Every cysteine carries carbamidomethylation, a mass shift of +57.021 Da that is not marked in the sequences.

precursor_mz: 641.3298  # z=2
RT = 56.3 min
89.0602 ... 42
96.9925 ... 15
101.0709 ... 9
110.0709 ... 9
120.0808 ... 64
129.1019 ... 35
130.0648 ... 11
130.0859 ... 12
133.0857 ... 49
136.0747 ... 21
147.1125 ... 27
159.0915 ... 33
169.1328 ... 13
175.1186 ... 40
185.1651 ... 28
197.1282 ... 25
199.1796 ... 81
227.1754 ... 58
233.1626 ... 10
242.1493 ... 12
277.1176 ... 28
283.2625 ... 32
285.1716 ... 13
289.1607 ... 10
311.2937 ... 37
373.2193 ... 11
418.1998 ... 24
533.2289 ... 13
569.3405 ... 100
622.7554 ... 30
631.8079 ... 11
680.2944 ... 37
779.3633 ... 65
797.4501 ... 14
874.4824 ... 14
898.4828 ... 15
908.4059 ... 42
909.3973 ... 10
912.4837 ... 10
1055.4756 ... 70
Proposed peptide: LLFEVFDENR (65%) or ILFEVFDENR (30%)
The I/L forms fit the peaks equally well.
Ions assigned (best match): imm. F 120.0808, y1 175.1186, a2 199.1796, b2 227.1754, internal FE 277.1176, y2 289.1607, y3 418.1998, y4 533.2289, y5 680.2944, y6 779.3633, y7 908.4059, y8 1055.4756

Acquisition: Sample organism: Mus musculus. The sample: medium: heavy lysine (13C6-lysine) diet. The peptides result from digestion with trypsin. Acquired on Q Exactive with HCD.